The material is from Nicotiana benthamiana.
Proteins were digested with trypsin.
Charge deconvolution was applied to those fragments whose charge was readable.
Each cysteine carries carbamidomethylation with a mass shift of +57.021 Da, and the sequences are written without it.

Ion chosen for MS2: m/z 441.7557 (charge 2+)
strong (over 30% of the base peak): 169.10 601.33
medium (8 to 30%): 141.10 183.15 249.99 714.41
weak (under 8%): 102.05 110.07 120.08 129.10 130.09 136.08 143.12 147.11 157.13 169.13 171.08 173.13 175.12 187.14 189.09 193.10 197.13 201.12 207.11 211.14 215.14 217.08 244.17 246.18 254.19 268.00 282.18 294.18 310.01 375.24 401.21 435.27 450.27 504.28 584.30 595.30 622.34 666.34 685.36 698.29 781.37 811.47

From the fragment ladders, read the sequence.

From precursor m/z 441.7557 and charge 2+, the neutral mass comes to 881.497 Da.

y ions in order from the C-terminus, measured from water plus a proton (19.018):
y1 175.12: +156.10 = R
y3 375.24: +200.12 = tentatively L/I + S, or T + V, order unknown
y4 504.28: +129.04 = E
y5 601.33: +97.05 = P
y6 714.41: +113.08 = L/I
y7 811.47: +97.06 = P
From the final y ion to the full peptide (MH+): 71.03 = A

b series, N-terminal residue first, counted from a proton (1.007):
b2 169.10: +168.09 = tentatively A + P, order unknown
b3 282.18: +113.08 = L/I

Result: APLPE{200.12}R, incomplete where a mass is shown. Any L could be I.

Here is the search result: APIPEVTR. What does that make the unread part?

200.12 Da is VT, whose residues add up to 200.116.
The whole peptide comes to 881.497 Da, against 881.497 measured.

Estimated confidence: 0.99
Fragment annotation:
y(1): 175.12
y(3): 375.24
y(4): 504.28
y(5): 601.33
y(6): 714.41
y(7): 811.47
b(2): 169.10
b(3): 282.18
y(5)-NH3: 584.30
a(2): 141.10
a(3): 254.19
int VT-CO: 173.13
int PI-CO: 183.15
int VT: 201.12
int PI: 211.14
immonium E: 102.05